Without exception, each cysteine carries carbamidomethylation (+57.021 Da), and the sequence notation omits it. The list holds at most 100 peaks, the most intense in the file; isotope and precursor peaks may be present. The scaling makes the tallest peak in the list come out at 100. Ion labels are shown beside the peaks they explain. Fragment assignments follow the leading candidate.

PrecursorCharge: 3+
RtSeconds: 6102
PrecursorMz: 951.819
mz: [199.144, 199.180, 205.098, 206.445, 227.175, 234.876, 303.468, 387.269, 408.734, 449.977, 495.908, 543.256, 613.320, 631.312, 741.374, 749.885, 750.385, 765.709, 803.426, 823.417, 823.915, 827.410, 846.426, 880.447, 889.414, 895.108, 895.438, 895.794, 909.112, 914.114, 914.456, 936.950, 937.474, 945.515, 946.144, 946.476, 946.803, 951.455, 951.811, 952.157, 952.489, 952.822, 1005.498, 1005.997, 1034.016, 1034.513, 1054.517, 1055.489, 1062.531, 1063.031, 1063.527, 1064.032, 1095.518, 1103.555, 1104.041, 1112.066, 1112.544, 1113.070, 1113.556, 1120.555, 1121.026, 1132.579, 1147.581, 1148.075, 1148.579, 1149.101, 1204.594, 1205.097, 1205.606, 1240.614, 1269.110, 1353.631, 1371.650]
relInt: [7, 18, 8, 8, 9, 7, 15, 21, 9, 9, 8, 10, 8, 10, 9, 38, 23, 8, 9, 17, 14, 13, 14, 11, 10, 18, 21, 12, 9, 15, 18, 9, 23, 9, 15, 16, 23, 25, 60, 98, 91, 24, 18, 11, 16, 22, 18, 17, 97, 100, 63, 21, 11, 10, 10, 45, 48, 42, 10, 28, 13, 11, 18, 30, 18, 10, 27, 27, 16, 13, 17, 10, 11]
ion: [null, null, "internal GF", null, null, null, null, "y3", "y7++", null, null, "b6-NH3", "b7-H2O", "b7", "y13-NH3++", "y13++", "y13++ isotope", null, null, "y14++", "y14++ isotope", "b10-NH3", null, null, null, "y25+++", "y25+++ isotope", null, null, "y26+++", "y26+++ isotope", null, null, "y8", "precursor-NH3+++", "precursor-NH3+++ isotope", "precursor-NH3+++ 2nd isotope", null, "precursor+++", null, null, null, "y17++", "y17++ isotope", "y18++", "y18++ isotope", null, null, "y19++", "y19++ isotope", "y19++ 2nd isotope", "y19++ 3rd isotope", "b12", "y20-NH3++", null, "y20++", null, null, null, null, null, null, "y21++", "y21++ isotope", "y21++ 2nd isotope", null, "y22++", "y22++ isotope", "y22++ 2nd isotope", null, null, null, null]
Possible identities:
* IGFGANAVGGHNLFPNLNDETGRDLVR (fairly confident)
PTMs: none; Matched intensity: 58%; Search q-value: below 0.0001; Residues the ladder does not order: F3-A5, H11-N12, P15-D19, T21-D24, L25-R27

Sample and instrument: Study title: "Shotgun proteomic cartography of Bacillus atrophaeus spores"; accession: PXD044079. The material is from Bacillus atrophaeus ATCC 9372. The sample: strain: ATCC 9372; material: spores; extract: SDS-PAGE single band, trypsin digest. Digest: trypsin. The instrument was Q Exactive HF.